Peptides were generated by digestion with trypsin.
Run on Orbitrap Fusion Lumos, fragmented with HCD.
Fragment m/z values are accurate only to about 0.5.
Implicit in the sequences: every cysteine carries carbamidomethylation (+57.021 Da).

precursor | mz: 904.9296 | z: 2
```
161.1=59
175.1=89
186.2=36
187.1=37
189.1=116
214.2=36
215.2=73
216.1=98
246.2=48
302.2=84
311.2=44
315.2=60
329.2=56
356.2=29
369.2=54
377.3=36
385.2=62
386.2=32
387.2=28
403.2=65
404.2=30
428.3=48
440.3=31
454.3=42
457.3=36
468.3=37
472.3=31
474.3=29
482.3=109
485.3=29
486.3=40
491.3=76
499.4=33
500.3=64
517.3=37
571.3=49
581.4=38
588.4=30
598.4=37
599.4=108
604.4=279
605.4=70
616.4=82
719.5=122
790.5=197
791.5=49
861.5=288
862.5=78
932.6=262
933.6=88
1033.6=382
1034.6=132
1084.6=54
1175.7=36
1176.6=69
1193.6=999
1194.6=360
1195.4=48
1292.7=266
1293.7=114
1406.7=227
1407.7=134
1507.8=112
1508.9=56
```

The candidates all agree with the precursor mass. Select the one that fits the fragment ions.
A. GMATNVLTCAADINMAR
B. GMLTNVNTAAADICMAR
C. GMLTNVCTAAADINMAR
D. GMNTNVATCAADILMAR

GMLTNVCTAAADINMAR, option C.

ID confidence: confident
Peak labels:
- a2+, 161.1
- y1+, 175.1
- b2+, 189.1
- y2+, 246.2
- b3+, 302.2
- y3+, 377.3
- b4-H2O+, 385.2
- b4+, 403.2
- y4-NH3+, 474.3
- y4+, 491.3
- b5-H2O+, 499.4
- b5-NH3+, 500.3
- b5+, 517.3
- a6+, 588.4
- b6-H2O+, 598.4
- b6-NH3+, 599.4
- y5+, 604.4
- y5+ 13C, 605.4
- b6+, 616.4
- y6+, 719.5
- y7+, 790.5
- y7+ 13C, 791.5
- y8+, 861.5
- y8+ 13C, 862.5
- y9+, 932.6
- y9+ 13C, 933.6
- y10+, 1033.6
- y10+ 13C, 1034.6
- y11-H2O+, 1175.7
- y11-NH3+, 1176.6
- y11+, 1193.6
- y11+ 13C, 1194.6
- y12+, 1292.7
- y12+ 13C, 1293.7
- y13+, 1406.7
- y13+ 13C, 1407.7
- y14+, 1507.8
- y14+ 13C, 1508.9